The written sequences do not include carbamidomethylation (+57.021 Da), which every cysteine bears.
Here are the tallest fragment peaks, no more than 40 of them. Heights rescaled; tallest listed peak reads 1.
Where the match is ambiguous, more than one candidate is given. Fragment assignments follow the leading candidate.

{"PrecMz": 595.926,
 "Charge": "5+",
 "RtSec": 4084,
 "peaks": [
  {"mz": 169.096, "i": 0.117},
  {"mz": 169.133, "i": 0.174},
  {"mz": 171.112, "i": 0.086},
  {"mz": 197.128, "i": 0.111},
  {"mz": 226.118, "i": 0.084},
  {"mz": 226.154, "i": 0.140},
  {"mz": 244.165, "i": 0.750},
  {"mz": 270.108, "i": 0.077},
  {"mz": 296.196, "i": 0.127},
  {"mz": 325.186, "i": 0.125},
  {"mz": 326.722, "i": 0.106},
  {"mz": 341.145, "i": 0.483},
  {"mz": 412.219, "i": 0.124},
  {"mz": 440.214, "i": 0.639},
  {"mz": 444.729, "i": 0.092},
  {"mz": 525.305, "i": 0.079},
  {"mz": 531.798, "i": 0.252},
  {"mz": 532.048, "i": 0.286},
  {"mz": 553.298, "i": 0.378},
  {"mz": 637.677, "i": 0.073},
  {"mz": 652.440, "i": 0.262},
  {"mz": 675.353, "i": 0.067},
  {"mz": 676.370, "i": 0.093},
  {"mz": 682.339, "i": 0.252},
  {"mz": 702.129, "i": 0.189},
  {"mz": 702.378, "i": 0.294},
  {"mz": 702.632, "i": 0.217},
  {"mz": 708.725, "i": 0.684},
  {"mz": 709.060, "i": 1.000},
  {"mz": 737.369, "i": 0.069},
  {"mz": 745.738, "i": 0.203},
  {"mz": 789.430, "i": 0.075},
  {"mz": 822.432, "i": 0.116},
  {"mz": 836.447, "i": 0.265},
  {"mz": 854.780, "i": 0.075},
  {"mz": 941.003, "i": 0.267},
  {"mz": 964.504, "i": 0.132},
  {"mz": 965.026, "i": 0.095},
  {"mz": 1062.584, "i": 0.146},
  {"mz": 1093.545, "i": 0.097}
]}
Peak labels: b2 (171.112), internal-PAG (226.118), y2-H2O (226.154), y2 (244.165), internal-PVV (296.196), internal-PVQ (325.186), y6²⁺ (326.722), internal-PAGD (341.145), internal-PAGDV (440.214), internal-PAGDVL (553.298), y6 (652.440), y19³⁺ (676.370), y20³⁺ (708.725), y20³⁺ isotope (709.060), y22³⁺ (789.430), y16²⁺ (836.447), y20²⁺ (1062.584)
Candidate: GLPAGDVLEPVQKPHEGPGEMGKPVVIPK (0.90)
Calculated mass: 2974.5950 Da; Explained intensity: 61%; Cleavages seen: 7 of 28; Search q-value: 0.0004; Source protein: Polypeptide N-acetylgalactosaminyltransferase 1 (GALNT1, Q10472); Species: Homo sapiens

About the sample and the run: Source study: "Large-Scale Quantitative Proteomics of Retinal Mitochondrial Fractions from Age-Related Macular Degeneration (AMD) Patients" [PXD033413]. Origin (species): Homo sapiens. The sample: material: retinal pigment epithelium, organelle-enriched fraction; clinical group: no AMD (Minnesota Grading System stage 1). Protease used: trypsin. Instrument = Orbitrap Fusion Lumos.